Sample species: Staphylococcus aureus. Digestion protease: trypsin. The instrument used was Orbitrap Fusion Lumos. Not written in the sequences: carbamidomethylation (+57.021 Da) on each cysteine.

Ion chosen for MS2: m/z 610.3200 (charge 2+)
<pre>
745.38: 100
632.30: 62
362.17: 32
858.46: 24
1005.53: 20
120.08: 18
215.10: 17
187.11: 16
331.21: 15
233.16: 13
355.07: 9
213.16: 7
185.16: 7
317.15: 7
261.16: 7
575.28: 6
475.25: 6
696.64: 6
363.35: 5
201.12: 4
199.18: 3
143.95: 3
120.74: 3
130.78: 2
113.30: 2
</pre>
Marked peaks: F immonium 120.08, a2 187.11, b2 215.10, FI-CO internal 233.16, FI internal 261.16, y3 331.21, b3 362.17, b4 475.25, y5 575.28, y6 632.30, y7 745.38, y8 858.46, y9 1005.53
Suggested sequence: DVFILGEDVGR [0.99]
Modifications: none | Precursor mass error: +0.8 ppm | Bond coverage: 6 of 10 | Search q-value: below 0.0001